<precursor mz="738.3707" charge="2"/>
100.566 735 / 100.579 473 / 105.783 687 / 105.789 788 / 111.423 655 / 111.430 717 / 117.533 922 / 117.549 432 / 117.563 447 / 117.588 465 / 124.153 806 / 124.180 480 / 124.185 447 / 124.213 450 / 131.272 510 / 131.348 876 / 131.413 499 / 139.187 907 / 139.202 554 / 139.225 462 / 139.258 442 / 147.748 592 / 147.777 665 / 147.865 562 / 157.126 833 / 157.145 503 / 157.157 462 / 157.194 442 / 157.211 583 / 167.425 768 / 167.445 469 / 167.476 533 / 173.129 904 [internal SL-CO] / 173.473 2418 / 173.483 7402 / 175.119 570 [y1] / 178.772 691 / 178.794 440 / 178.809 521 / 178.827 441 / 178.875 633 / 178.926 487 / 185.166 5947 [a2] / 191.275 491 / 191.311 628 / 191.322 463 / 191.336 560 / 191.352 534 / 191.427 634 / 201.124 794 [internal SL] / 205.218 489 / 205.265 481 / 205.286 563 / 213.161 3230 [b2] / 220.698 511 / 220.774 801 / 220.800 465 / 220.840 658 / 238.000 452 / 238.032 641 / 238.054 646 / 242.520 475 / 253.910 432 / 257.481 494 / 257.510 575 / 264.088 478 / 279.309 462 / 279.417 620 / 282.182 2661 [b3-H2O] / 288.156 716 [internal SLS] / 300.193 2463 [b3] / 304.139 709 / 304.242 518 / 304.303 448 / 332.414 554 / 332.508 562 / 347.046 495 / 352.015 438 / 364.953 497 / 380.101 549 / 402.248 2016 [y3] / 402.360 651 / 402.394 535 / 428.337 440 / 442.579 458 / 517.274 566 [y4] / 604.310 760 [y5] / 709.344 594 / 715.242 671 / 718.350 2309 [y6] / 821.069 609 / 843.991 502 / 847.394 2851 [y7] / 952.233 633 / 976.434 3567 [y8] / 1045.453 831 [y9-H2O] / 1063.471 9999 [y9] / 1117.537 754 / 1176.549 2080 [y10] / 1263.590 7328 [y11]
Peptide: IVSLSEENSDQVR (secure)
Modifications: none; Formula: C60H102N18O25; Monoisotopic mass: 1474.7264 Da; Mass error: +0.3 ppm; Backbone bonds with an ion: 10 of 12; From protein: Methyl-accepting chemotaxis protein (DVU_3082, Q726M4); Protein positions: 511-523; Precursor neutral mass: 1474.727 Da; Residues the ladder does not order: I1-V2, Q11-V12

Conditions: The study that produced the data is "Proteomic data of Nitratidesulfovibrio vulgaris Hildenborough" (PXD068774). The sample is from Nitratidesulfovibrio vulgaris str. Hildenborough. Conditions of this sample: strain: Hildenborough DSM 644; material: whole cell pellet; treatment: no sulfamethoxazole; dose: 0 µM; medium: hydrogen, acetate, sulfate; time: day 31, late stationary phase; extract: tryptic digest of crude extract. The proteins were cleaved with trypsin. Fragmentation was carried out by HCD, with Orbitrap Fusion as the instrument.